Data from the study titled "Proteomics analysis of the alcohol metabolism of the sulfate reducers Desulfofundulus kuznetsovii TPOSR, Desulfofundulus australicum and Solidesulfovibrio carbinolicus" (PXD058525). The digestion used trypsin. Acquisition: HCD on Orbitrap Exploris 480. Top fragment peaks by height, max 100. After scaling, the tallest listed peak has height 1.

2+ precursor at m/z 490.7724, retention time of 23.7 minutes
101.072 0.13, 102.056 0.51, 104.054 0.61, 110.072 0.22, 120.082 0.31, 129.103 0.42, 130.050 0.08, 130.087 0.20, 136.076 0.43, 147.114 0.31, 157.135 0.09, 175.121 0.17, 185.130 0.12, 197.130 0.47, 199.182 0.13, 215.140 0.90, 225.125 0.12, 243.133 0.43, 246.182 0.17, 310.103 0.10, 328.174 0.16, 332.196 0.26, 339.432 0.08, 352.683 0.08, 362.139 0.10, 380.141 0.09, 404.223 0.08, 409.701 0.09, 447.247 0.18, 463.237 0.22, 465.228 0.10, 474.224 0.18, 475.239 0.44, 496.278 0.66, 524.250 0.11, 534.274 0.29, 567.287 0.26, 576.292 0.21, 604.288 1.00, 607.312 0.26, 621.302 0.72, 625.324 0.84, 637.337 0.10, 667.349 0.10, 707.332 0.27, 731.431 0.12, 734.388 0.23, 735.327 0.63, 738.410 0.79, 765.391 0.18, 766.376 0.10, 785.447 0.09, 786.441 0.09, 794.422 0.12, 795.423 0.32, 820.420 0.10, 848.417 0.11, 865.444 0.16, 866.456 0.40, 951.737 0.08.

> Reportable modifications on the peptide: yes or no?
No modifications to list.

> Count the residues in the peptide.
Peptide length = 8 residues.

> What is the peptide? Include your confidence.
ELLESYVK
Probability correct: 0.99
Other contenders: none in contention

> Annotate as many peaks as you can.
147.11 y(1)+, 246.18 y(2)+, 496.28 y(4)+, 625.32 y(5)+, 738.41 y(6)+, 243.13 b(2)+, 129.10 y(1)-H2O+, 130.09 y(1)-NH3+, 607.31 y(5)-H2O+, 225.13 b(2)-H2O+, 102.06 a(1)+, 215.14 a(2)+, 136.08 immonium Y

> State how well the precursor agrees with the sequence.
The mass error is +7.8 ppm, as the calculated m/z is 490.7686.

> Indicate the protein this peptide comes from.
Ribonuclease Y (rny, A0A4P6HP30, Solidesulfovibrio carbinolicus), residues 435 to 442.

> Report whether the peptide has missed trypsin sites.
No missed sites.

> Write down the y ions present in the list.
y1, y2, y4, y5 and y6.